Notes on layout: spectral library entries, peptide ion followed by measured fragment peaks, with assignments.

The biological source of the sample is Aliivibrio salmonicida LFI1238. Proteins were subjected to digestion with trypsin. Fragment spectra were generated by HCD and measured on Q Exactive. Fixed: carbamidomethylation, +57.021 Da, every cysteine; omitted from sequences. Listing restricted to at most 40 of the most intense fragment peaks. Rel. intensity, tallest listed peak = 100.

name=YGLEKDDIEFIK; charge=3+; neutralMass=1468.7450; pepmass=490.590
# m/z	abundance	label
102.055	6	immonium E
119.049	11
120.081	17	immonium F
129.102	28	y1-H2O
130.086	14	y1-NH3
136.076	100	immonium Y
143.118	14	GL-CO internal
147.044	10
147.113	20	y1
148.075	4
171.113	7	GL internal
187.144	19
193.097	4	a2
200.139	2
215.139	5	LE-CO internal
221.092	6	b2
228.134	4
233.165	3
240.134	6
243.133	2	LE internal
260.196	6	y2
277.118	3	EF internal
310.176	2
334.139	3
407.265	5	y3
473.187	2	DDIE internal
504.274	3	y8²⁺
518.297	2	y4-H2O
536.308	4	y4
559.789	3	y9-H2O²⁺
625.337	2	y10²⁺
637.373	2
649.391	3	y5
653.847	7	y11²⁺
750.458	2
763.435	2
764.435	5
879.444	5	y7
900.431	2
1007.539	3	y8
Assignment confidence: 99%